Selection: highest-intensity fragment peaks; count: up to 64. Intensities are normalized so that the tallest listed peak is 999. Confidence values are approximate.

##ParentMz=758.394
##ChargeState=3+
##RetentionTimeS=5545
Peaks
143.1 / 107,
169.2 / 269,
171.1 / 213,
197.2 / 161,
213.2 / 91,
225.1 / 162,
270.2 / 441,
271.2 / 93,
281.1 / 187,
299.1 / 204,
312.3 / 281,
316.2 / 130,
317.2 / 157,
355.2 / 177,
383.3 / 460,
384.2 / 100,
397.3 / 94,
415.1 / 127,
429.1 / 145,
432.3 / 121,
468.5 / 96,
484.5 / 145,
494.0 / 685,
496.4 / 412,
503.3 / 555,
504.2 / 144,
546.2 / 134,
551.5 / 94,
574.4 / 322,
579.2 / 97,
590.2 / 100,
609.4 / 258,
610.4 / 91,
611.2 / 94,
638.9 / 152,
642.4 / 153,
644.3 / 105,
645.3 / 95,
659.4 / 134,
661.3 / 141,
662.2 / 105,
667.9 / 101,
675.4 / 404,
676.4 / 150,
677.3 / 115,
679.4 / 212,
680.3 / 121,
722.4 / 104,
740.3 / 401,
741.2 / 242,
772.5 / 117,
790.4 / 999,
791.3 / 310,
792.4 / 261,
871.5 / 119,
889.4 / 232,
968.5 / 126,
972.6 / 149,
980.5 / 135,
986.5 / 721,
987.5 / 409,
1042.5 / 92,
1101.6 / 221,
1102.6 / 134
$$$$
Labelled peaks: y3 +AAR = 317.2, y4 +D = 432.3, y5 +A = 503.3, y6 +A = 574.4, y7 +T = 675.4, y8 +D = 790.4, y10 +PV = 986.5, y10^2+ = 494.0, y11^2+ +D = 551.5, b2 +AV = 171.1, b3 +V = 270.2, b4 +I = 383.3, b5 +I = 496.4, b6 +I = 609.4, b9 +M[Oxidation]DT = 972.6, b12^2+ +SLD = 644.3, y10-H2O = 968.5, a2 = 143.1, b8 or y9-H2O = 871.5, y9 or y17^2+ = 889.4, y11 or y21^2+ = 1101.6, b4 isotope = 384.2, y5 isotope = 504.2, b6 isotope = 610.4, y7 isotope = 676.4, y8 isotope = 791.3, y10 isotope = 987.5
Possible peptides: {"AVVIIIM[Oxidation]DTSLDPVDTAADAAR": 0.99}
Mods: oxidation on M7
Theoretical neutral mass: 2272.1621 Da
Cleavages seen: 14 of 21
Stretches of unproven order: A1-V2, M7-T9, S10-L11, P13-V14, A20-R22

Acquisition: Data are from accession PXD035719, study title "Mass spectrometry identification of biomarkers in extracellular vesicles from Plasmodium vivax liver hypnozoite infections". The sample: material: plasma extracellular vesicles. Protein digestion was performed with trypsin. Instrument and fragmentation method: Orbitrap Fusion Lumos, HCD. Expect fragment mass errors of up to 0.5 m/z.